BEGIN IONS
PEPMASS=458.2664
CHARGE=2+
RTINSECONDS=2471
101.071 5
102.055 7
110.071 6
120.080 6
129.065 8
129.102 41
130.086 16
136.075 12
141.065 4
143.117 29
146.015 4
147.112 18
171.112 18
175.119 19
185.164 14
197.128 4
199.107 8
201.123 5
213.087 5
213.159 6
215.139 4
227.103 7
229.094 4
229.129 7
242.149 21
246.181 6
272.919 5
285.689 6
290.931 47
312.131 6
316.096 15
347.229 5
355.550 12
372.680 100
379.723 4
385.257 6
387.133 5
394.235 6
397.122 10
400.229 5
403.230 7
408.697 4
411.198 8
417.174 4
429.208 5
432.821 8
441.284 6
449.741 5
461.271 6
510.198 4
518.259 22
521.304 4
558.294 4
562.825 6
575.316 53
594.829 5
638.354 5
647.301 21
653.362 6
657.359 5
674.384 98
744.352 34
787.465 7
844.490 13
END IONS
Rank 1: AGIVNNTVK
Probability correct: 99%
Runners-up: nothing close
PTMs: none | Calculated monoisotopic mass: 914.5185 Da | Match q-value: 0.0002 | Protein: Trk system potassium uptake protein TrkA (CLOSTASPAR_05955, C0D9K5) | Protein positions: 221-229 | Neutral mass: 914.518 Da
Fragment annotation:
101.071  a(2)
129.065  b(2)
129.102  y(1)-H2O
130.086  y(1)-NH3
147.112  y(1)
242.149  b(3)
246.181  y(2)
347.229  y(3)
394.235  y(7)++
429.208  int VNNT
461.271  y(4)
558.294  y(5)-NH3
575.316  y(5)
657.359  y(6)-NH3
674.384  y(6)
787.465  y(7)
844.490  y(8)

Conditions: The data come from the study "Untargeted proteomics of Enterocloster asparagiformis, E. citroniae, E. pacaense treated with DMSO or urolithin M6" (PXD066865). Digestion was done with trypsin. Measured on Orbitrap Fusion.